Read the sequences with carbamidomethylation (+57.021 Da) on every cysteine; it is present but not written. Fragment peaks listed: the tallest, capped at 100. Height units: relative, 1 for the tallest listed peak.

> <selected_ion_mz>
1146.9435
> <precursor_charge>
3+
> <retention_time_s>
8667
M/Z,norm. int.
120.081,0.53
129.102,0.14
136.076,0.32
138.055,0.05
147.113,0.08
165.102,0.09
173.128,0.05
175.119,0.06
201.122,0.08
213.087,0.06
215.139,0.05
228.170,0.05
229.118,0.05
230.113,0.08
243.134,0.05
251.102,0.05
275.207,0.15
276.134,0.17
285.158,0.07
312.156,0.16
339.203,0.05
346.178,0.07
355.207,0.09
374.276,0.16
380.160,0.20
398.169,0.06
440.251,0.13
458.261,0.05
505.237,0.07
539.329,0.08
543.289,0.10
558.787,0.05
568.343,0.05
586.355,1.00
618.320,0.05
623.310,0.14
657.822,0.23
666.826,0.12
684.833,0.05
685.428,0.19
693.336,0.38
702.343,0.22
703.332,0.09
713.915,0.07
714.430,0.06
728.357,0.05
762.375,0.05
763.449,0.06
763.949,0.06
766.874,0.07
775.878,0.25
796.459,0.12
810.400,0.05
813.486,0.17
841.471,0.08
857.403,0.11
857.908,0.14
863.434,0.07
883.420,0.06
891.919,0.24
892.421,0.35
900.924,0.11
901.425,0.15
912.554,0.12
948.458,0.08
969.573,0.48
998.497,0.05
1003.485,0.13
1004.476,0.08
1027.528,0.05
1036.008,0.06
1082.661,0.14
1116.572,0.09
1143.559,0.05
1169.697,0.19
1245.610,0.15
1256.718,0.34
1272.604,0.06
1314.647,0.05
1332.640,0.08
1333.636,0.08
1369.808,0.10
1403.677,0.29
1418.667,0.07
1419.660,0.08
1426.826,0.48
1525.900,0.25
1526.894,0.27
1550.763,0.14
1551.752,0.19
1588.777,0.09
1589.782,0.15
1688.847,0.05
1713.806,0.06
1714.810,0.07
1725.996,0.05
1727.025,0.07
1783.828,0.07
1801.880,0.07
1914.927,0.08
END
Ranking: {"ASLDRPFTDLESAFYSIVGLSSLGVQVPDVKK": "99%"}
PTMs: none
Formula: C156H248N38O49
Matched intensity: 81%
Backbone bonds with an ion: 23 of 31
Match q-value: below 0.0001
Source protein: Dolichyl-diphosphooligosaccharide--protein glycosyltransferase subunit 2 (Rpn2, Q9DBG6)
Protein positions: 39-70
Observed mass: 3437.809 Da
Stretches of unproven order: A1-R5, P6-D9, P28-D29
Interpreted peaks: 147.113 = y1; 275.207 = y2; 374.276 = y3; 586.355 = y5; 685.428 = y6; 813.486 = y7; 912.554 = y8; 969.573 = y9; 1082.661 = y10; 1169.697 = y11; 1256.718 = y12; 1369.808 = y13; 1426.826 = y14; 713.915 = y14²⁺; 1525.900 = y15; 763.449 = y15²⁺; 1725.996 = y17; 543.289 = b5; 1003.485 = b9; 1116.572 = b10; 558.787 = b10²⁺; 1245.610 = b11; 623.310 = b11²⁺; 1332.640 = b12; 666.826 = b12²⁺; 1403.677 = b13; 702.343 = b13²⁺; 1550.763 = b14; 775.878 = b14²⁺; 1713.806 = b15; 857.403 = b15²⁺; 900.924 = b16²⁺; 129.102 = y1-H2O; 568.343 = y5-H2O; 796.459 = y7-NH3; 1314.647 = b12-H2O; 657.822 = b12-H2O²⁺; 693.336 = b13-H2O²⁺; 766.874 = b14-H2O²⁺; 1783.828 = b16-NH3; 891.919 = b16-H2O²⁺; 892.421 = b16-NH3²⁺; 948.458 = b17-H2O²⁺; 998.497 = b18-NH3²⁺; 173.128 = internal SL-CO; 201.122 = internal SL; 213.087 = internal PD; 215.139 = internal LE-CO; 228.170 = internal VK; 229.118 = internal LD; 243.134 = internal LE; 251.102 = internal YS; 285.158 = internal GVQ; 312.156 = internal VPD; 346.178 = internal PFT; 380.160 = internal FYS-H2O; 398.169 = internal FYS; 440.251 = internal PDVK; 703.332 = internal PFTDLE; 120.081 = imm(F); 136.076 = imm(Y); 763.949 = y15²⁺+i; 857.908 = b15²⁺+i; 901.425 = b16²⁺+i; 1333.636 = b12+i; 1526.894 = y15+i; 1714.810 = b15+i

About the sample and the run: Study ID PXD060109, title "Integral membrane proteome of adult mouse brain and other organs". This one is from Mus musculus. The sample: genotype: wild type; material: bladder; extract: integral membrane fraction (carbonate-extracted); time: adult. Proteins were subjected to digestion with trypsin.